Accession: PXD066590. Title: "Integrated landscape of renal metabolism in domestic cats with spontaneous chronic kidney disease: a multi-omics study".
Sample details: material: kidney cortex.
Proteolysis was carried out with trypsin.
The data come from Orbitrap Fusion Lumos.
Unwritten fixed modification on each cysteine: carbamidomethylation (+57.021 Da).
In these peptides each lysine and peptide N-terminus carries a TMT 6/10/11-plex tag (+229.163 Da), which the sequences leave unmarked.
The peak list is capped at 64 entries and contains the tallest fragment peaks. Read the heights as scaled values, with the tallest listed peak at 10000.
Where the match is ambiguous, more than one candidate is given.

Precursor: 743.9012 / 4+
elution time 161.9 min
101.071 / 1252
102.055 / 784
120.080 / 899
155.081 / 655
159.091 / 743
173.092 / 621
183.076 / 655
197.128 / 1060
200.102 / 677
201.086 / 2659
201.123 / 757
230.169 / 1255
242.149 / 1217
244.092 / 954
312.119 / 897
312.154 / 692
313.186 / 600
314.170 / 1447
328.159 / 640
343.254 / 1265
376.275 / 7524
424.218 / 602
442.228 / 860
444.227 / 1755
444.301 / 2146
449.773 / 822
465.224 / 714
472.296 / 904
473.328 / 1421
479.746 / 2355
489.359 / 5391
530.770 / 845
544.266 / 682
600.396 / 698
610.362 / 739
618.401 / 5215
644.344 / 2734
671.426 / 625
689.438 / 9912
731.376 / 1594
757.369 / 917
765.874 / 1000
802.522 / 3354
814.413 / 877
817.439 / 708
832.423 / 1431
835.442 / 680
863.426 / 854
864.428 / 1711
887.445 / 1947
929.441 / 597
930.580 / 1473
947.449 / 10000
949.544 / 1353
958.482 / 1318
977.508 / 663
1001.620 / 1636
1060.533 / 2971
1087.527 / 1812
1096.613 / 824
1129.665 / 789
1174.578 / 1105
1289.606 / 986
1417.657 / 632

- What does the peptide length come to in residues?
  Length: 23 residues.

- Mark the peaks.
  376.275 is y1 +K, 489.359 is y2 +L, 618.401 is y3 +E, 689.438 is y4 +A, 802.522 is y5 +I, 930.580 is y6 +Q, 1001.620 is y7 +A, 343.254 is b1 +L, 472.296 is b2 +E, 644.344 is b4 +GD, 731.376 is b5 +S, 832.423 is b6 +T, 947.449 is b7 +D, 1060.533 is b8 +L, 1174.578 is b9 +N, 1289.606 is b10 +D, 1417.657 is b11 +Q, 600.396 is y3-H2O, 671.426 is y4-H2O, 814.413 is b6-H2O, 929.441 is b7-H2O, 444.301 is a2, 173.092 is int. AE-CO, 183.076 is int. AE-H2O, 200.102 is int. QA, 201.086 is int. AE, 242.149 is int. QI, 244.092 is int. DQ, 313.186 is int. QIA, 314.170 is int. IAE, 328.159 is int. QAQ, 442.228 is int. QIAE, 101.071 is imm Q, 102.055 is imm E, 230.169 is tag ion

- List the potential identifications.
  #1 LEGDSTDLNDQIAELQAQIAELK, near certain

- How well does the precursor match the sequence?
  The m/z should be 743.9012 in theory, so the error is 0.0 ppm.

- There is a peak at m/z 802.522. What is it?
  For m/z 802.522, the assignment is y5: the last 5 residues (IAELK), charge 1+.

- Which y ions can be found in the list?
  y1, y2, y3, y4, y5, y6 and y7.